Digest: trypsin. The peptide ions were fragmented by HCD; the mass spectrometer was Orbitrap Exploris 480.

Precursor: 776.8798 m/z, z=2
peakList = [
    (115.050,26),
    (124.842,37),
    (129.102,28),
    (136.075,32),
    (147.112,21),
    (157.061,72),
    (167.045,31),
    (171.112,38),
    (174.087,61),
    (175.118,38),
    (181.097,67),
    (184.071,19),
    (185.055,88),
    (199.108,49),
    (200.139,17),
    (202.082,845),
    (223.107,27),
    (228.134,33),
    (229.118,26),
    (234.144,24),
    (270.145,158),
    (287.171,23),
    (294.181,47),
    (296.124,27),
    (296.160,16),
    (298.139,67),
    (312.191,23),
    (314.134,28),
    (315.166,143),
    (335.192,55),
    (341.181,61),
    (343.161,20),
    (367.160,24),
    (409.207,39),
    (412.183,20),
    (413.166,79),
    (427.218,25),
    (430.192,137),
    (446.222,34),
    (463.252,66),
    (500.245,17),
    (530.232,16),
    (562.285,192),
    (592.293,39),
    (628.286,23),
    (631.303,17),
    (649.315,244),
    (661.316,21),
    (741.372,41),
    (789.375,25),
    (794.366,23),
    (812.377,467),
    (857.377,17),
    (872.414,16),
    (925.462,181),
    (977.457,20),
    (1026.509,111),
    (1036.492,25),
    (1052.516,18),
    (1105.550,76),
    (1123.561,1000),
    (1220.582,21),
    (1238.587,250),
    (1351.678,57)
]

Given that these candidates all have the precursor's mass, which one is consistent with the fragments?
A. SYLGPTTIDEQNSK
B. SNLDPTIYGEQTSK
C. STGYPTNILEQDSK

Best fit: B
Looking at matched b and y ions, we get 2 for A, 17 for B and 2 for C.

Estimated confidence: 99%
Fragment annotation:
- y1-H2O, 129.102
- imm. Y, 136.075
- y1, 147.112
- internal PT-CO, 171.112
- a2, 174.087
- internal PT-H2O, 181.097
- b2-H2O, 184.071
- b2-NH3, 185.055
- internal PT, 199.108
- internal NL-CO, 200.139
- b2, 202.082
- internal NL, 228.134
- internal LD, 229.118
- y2, 234.144
- a3, 287.171
- internal PTI-H2O, 294.181
- internal DPT-H2O, 296.124
- b3-NH3, 298.139
- internal PTI, 312.191
- internal DPT, 314.134
- b3, 315.166
- y3, 335.192
- internal NLD, 343.161
- b4-H2O, 412.183
- b4-NH3, 413.166
- internal LDPT, 427.218
- b4, 430.192
- y4-NH3, 446.222
- y4, 463.252
- y10^2, 562.285
- y5, 592.293
- y6-H2O, 631.303
- y6, 649.315
- internal PTIYGE, 661.316
- b7, 741.372
- y7-H2O, 794.366
- y7, 812.377
- y8, 925.462
- y9, 1026.509
- y10-H2O, 1105.550
- y10, 1123.561
- y11-H2O, 1220.582
- y11, 1238.587
- y12, 1351.678